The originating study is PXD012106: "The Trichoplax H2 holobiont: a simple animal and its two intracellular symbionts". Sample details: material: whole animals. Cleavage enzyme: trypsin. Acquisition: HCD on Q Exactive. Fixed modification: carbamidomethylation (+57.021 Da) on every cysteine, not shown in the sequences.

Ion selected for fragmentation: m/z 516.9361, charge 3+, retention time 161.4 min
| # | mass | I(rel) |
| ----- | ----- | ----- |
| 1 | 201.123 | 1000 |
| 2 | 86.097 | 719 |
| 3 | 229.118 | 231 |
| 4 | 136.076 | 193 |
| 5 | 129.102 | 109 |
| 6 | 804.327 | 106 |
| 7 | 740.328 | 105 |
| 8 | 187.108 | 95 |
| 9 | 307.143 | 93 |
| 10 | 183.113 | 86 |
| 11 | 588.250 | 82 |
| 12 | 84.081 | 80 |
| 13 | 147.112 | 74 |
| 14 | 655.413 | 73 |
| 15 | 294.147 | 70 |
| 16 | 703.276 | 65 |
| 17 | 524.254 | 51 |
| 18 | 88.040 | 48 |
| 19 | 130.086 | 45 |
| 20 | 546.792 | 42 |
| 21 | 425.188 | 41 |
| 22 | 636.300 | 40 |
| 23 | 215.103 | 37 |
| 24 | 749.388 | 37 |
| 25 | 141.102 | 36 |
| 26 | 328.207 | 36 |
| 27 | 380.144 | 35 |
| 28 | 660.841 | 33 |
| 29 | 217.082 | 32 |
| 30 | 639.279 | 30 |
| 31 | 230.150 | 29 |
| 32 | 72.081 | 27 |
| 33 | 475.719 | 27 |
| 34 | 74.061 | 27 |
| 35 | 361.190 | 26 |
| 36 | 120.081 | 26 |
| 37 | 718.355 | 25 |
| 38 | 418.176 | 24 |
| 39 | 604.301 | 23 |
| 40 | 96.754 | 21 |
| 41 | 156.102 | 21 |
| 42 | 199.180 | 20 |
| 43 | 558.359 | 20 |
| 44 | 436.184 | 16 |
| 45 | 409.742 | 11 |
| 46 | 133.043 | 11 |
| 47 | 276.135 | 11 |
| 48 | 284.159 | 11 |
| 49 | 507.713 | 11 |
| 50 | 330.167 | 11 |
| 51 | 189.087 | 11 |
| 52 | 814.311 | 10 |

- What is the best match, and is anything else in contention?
  1. IDLDTNKLSIECK	99%

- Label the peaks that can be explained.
  147.112: y1+
74.061: y1++
307.143: y2+
436.184: y3+
636.300: y5+
749.388: y6+
546.792: y9++
604.301: y10++
660.841: y11++
718.355: y12++
229.118: b2+
129.102: y1-H2O+
130.086: y1-NH3+
418.176: y3-H2O+
201.123: a2+
189.087: internal DT-CO
217.082: internal DT
84.081: Imm-K-NH3
86.097: Imm-L/I
88.040: Imm-D
133.043: Imm-C(cam)
Apparently also in the isolation window: DLTDYMM[Oxidation]K/2 at m/z 516.72, with y2+ 294.147, b3+ 330.167, y3+ 425.188, y4+ 588.250, y5+ 703.276, y6+ 804.327